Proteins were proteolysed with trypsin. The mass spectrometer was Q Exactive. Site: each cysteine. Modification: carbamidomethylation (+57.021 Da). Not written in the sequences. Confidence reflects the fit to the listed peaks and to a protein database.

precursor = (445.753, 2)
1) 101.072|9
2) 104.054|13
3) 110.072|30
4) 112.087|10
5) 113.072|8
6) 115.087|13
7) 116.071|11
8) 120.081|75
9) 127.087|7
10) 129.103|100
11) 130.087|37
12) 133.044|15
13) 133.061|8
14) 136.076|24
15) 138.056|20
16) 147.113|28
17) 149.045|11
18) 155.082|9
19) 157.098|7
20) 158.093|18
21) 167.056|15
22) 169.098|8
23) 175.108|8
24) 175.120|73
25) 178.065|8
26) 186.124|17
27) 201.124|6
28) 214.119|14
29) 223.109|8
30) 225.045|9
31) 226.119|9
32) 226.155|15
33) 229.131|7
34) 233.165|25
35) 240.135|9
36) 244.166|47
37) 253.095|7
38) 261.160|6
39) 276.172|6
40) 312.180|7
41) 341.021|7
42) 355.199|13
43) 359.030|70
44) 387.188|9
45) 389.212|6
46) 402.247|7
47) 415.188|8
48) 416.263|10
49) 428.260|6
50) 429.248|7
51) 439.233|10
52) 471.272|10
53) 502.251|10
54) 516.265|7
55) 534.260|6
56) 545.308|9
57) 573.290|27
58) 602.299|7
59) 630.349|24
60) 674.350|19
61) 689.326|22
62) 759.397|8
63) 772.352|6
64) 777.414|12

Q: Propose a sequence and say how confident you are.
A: LFKEEPK (prob. 99%)

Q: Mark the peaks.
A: 120.081: Imm-F, 129.103: y1-H2O, 130.087: y1-NH3, 147.113: y1, 226.155: y2-H2O, 233.165: a2, 244.166: y2, 261.160: b2, 355.199: y3-H2O, 387.188: int KEE, 389.212: y6++, 502.251: y4, 534.260: int FKEE, 630.349: y5, 777.414: y6

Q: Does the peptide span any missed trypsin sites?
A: Missed sites: 1, after K3.

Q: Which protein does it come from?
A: Acireductone dioxygenase (adi1, Q7RXR1), residues 141 to 147.

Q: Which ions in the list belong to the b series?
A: b2.

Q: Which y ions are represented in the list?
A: y1, y2, y4, y5 and y6.